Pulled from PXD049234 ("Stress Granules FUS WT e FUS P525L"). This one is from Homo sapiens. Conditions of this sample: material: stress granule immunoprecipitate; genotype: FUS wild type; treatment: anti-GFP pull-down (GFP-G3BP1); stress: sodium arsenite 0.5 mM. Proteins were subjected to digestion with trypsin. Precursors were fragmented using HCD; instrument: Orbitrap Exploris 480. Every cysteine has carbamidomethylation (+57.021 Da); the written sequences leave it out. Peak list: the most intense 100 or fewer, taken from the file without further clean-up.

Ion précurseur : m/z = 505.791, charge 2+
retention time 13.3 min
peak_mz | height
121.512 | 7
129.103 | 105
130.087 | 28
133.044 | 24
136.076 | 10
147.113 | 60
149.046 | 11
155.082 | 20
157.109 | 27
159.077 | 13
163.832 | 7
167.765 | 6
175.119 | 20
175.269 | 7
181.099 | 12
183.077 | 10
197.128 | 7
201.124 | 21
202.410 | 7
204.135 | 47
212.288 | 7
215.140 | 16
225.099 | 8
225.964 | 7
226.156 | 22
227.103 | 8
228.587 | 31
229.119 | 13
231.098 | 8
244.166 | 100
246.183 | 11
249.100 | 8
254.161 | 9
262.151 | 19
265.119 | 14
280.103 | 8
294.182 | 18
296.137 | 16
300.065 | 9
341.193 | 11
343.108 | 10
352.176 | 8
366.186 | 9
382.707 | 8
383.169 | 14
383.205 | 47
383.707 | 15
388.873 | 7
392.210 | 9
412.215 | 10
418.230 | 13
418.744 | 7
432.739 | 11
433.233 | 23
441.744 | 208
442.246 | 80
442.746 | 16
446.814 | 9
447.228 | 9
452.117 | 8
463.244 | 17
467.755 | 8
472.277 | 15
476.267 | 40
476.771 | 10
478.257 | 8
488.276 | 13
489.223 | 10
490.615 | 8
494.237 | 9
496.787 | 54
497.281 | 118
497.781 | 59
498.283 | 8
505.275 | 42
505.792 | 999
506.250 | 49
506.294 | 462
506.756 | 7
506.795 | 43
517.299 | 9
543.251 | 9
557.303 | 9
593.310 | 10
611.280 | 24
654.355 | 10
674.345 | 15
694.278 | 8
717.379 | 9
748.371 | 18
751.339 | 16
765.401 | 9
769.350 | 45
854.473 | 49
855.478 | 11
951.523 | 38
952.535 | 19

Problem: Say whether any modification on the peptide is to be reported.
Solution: Modifications to report: none.

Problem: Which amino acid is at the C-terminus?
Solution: Lysine [K].

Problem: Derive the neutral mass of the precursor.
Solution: 1009.567 Da. Working: subtract the proton mass 1.00728 from the m/z, then multiply by 2.

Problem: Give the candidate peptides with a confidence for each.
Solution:
1. RPERPEVK, confident

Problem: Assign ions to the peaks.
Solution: 129.103 -> y1-H2O, 130.087 -> y1-NH3, 147.113 -> y1, 246.183 -> y2, 254.161 -> b2, 383.205 -> b3, 432.739 -> b7(2+), 472.277 -> y4, 496.787 -> precursor-H2O(2+), 497.281 -> precursor-NH3(2+), 497.781 -> precursor-NH3(2+)+i, 498.283 -> precursor-NH3(2+)+2i, 505.792 -> precursor(2+), 506.294 -> precursor(2+)+i, 506.795 -> precursor(2+)+2i, 748.371 -> b6-NH3, 765.401 -> b6, 854.473 -> y7, 855.478 -> y7+i
Probable co-eluting peptide: VEQHVVDGK, charge 2, m/z 505.77; its peaks: 204.135 -> y2, 229.119 -> b2, 418.230 -> y4, 494.237 -> b4, 517.299 -> y5, 654.355 -> y6